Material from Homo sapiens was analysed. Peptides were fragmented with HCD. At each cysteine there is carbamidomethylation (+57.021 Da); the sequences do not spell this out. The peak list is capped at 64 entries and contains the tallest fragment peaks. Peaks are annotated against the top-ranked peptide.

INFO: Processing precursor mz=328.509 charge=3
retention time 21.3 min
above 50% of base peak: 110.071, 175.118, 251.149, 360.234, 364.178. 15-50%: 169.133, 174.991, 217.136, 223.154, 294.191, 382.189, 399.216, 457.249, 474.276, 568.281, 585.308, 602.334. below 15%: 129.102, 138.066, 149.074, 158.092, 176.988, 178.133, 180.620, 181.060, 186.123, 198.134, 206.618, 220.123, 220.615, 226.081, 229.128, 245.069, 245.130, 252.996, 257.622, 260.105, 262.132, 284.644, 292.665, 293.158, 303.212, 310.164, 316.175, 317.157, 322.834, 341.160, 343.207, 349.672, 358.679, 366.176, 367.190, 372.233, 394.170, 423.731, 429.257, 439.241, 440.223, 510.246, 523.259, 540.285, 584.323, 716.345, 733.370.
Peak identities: 175.12 -> y1 | 303.21 -> y2 | 360.23 -> y3 | 180.62 -> y3++ | 474.28 -> y4 | 602.33 -> y5 | 733.37 -> y6 | 367.19 -> y6++ | 245.13 -> y6+++ | 423.73 -> y7++ | 251.15 -> b2 | 382.19 -> b3 | 510.25 -> b4 | 341.16 -> b6++ | 158.09 -> y1-NH3 | 343.21 -> y3-NH3 | 457.25 -> y4-NH3 | 229.13 -> y4-NH3++ | 585.31 -> y5-NH3 | 293.16 -> y5-NH3++ | 716.35 -> y6-NH3 | 358.68 -> y6-NH3++ | 364.18 -> b3-H2O | 223.15 -> a2 | 322.83 -> prec-NH3+++ | 186.12 -> internal-GK | 260.11 -> internal-MQ | 110.07 -> H immonium
Candidate sequences:
- HLMQNGKR	99%
PTMs: none | Molecular formula: C40H70N16O11S | Theoretical neutral mass: 982.5131 Da | Intensity explained: 68% | Cleavages seen: 7 of 7 | Neutral mass: 982.505 Da